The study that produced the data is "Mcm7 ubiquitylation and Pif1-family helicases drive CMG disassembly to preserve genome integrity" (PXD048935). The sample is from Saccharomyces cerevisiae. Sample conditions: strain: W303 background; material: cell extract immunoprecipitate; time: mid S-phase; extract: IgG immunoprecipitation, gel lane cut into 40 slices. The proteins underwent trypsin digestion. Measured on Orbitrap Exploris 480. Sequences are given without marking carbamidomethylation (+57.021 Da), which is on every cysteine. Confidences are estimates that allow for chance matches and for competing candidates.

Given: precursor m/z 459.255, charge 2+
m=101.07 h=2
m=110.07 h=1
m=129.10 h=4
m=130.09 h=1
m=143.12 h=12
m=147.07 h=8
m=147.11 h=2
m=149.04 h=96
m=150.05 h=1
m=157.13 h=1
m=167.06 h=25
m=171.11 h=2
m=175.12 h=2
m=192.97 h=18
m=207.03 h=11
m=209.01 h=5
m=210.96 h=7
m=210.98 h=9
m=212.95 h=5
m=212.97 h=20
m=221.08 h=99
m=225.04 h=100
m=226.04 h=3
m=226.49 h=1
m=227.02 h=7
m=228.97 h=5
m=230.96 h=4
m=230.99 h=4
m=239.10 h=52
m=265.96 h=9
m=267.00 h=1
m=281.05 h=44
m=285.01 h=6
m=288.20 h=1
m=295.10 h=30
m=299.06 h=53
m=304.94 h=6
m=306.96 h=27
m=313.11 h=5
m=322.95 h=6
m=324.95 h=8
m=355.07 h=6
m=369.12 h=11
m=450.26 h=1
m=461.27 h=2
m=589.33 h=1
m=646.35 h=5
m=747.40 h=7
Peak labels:
immonium Q: 101.07
y1-18: 129.10
y1-17: 130.09
a2: 143.12
y1: 147.11
b2: 171.11
parent-18^2: 450.26
y4: 461.27
y5: 589.33
y6: 646.35
y7: 747.40
Ranking:
1. GLTGQTNVK (0.90)
Modifications: none | Formula: C38H68N12O14 | Species: Saccharomyces cerevisiae | Precursor neutral mass: 916.495 Da | Residues whose order the peaks leave open: G1-L2, T6-V8